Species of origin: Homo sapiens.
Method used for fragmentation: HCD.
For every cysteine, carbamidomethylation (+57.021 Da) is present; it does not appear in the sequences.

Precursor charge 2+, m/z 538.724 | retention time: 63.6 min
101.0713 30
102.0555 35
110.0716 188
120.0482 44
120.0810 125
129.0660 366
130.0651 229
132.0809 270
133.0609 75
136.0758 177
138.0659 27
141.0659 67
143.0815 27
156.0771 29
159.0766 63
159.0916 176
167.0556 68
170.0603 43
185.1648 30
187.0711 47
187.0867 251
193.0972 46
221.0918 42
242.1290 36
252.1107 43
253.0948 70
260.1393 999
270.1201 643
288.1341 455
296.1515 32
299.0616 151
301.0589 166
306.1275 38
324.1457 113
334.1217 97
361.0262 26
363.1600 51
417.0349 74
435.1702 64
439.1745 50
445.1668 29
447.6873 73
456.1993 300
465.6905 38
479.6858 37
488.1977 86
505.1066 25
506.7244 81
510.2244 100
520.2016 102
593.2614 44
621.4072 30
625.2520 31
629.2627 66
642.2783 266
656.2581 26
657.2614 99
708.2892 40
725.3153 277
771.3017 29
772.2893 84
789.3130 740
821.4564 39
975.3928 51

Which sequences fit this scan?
{"TWM(ox)WWHN": "99%"}

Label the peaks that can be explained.
y1 133.0609, y2 270.1201, y3 456.1993, y4 642.2783, y5 789.3130, y6 975.3928, y6++ 488.1977, b2 288.1341, b3 435.1702, y2-H2O 252.1107, y2-NH3 253.0948, y3-NH3 439.1745, y4-NH3 625.2520, y5-CH4SO 725.3153, y5-NH3 772.2893, y6-NH3++ 479.6858, a2 260.1393, parent-CH4SO++ 506.7244, int. WH-CO 296.1515, int. WM(ox)-CO 306.1275, int. WH 324.1457, int. WM(ox) 334.1217, int. WWH 510.2244, int. WM(ox)W 520.2016, int. M(ox)WWH 657.2614, Imm-H 110.0716, Imm-W 159.0916

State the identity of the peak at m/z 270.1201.
The signal at m/z 270.1201 is annotated y2: the last 2 residues (HN), charge 1+.